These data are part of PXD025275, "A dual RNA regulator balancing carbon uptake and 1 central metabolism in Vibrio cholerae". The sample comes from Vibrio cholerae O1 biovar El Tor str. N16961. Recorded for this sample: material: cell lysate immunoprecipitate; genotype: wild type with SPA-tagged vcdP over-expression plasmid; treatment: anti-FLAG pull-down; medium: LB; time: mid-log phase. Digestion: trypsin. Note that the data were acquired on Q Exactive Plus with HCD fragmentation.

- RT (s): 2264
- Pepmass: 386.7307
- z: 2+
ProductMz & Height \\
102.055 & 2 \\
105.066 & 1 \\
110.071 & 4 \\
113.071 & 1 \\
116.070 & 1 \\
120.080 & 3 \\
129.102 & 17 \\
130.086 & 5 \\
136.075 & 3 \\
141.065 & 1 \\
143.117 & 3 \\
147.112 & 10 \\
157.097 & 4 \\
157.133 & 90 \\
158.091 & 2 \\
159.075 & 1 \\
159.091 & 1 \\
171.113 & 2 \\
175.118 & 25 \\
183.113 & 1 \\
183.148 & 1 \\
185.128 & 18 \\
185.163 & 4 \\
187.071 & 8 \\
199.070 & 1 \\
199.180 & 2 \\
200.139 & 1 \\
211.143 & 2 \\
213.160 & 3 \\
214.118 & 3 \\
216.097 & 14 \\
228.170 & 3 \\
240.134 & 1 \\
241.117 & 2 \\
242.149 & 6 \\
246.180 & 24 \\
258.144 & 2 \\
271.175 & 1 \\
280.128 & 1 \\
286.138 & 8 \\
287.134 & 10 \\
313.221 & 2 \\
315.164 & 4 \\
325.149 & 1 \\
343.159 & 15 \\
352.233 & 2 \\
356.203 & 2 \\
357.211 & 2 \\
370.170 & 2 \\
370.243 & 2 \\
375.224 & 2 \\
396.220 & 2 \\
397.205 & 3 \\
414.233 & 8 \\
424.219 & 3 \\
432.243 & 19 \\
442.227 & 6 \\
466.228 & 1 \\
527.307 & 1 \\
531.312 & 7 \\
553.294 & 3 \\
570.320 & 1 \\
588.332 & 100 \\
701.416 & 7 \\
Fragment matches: 102.06 -> imm. E; 129.10 -> y1-H2O; 130.09 -> y1-NH3; 143.12 -> LG-CO internal; 147.11 -> y1; 157.10 -> GV internal; 157.13 -> a2; 159.08 -> GE-CO internal; 171.11 -> LG internal; 185.13 -> b2; 187.07 -> GE internal; 214.12 -> GVG internal; 228.17 -> y2-H2O; 242.15 -> b3; 246.18 -> y2; 286.14 -> VGE internal; 343.16 -> GVGE internal; 357.21 -> y3-H2O; 375.22 -> y3; 414.23 -> y4-H2O; 432.24 -> y4; 531.31 -> y5; 570.32 -> y6-H2O; 588.33 -> y6; 701.42 -> y7
Peptide matches:
- ALGVGEVK, 99%
Modifications: none
Calculated mass: 771.4491 Da
Precursor mass error: -2.9 ppm
Bonds covered: 7 of 7
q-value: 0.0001
From protein: 3-hydroxydecanoyl-[acyl-carrier-protein] dehydratase (fabA, Q9KS00)